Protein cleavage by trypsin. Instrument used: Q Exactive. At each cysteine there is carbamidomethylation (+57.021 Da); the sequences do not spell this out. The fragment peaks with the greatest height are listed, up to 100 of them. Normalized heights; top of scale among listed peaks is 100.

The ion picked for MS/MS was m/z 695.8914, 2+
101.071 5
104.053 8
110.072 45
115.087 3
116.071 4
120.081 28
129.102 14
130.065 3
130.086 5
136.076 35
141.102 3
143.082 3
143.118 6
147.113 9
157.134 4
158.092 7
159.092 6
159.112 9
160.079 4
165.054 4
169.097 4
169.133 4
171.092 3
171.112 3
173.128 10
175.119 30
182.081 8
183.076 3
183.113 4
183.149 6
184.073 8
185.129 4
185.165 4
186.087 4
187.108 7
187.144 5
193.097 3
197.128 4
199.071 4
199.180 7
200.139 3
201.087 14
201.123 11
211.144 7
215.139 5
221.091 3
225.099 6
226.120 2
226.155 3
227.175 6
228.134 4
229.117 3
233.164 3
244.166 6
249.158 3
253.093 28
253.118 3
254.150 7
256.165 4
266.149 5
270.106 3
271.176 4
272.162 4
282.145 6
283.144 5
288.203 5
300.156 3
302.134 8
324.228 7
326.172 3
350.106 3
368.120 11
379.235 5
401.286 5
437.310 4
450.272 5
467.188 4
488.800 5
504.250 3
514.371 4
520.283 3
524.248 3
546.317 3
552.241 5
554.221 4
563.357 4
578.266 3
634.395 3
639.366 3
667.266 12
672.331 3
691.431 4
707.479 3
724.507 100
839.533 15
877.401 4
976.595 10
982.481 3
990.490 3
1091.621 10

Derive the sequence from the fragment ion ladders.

Precursor neutral mass is 1389.768 Da (m/z 695.8914, charge state 2+).

y ions in order from the C-terminus, measured from water plus a proton (19.018):
y1 175.119: +156.101 = R
y2 288.203: +113.084 = L/I
y3 401.286: +113.083 = L/I
y4 514.371: +113.085 = L/I
y6 724.507: +210.136 = a gap that may be L/I + P (this step gives no order)
y7 839.533: +115.026 = D
y8 976.595: +137.062 = H
y9 1091.621: +115.026 = D
Between the last y ion and the whole peptide (MH+): 299.15 = a gap that may be L/I + W (this step gives no order)

b ions: N-terminus first, starting mass one proton (1.007):
b2 201.087: +200.080 = a gap that may be A + E (this step gives no order)
b3 300.156: +99.069 = V
b5 552.241: +252.085 = a gap that may be D + H (this step gives no order)
b6 667.266: +115.025 = D
b8 877.401: +210.135 = a gap that may be L/I + P (this step gives no order)
b9 990.490: +113.089 = L/I
What is left from the last b ion to MH+ less water: 382.27 = a gap (residues unknown)

Partial sequence: <200.080>VDHD<210.135>LLLR. L = Leu or Ile.

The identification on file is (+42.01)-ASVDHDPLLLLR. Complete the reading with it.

- (+42.01)-AS: calculated 200.080, observed 200.080
- PL: calculated 210.137, observed 210.135
The peptide's calculated mass is 1389.762 Da.

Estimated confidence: 0.99
Identified fragments:
175.119,y1
288.203,y2
401.286,y3
514.371,y4
724.507,y6
839.533,y7
976.595,y8
488.800,y8 2+
1091.621,y9
546.317,y9 2+
639.366,y11 2+
201.087,b2
300.156,b3
552.241,b5
667.266,b6
877.401,b8
990.490,b9
158.092,y1-NH3
271.176,y2-NH3
707.479,y6-NH3
183.076,b2-H2O
282.145,b3-H2O
272.162,a3
524.248,a5
159.112,internal SV-CO
169.097,internal SV-H2O
183.149,internal PL-CO
187.108,internal SV
199.180,internal LL-CO
211.144,internal PL
225.099,internal DH-CO
227.175,internal LL
253.093,internal DH
302.134,internal SVD
324.228,internal PLL
326.172,internal DPL
368.120,internal DHD
437.310,internal PLLL
467.188,internal VDHD
110.072,immonium H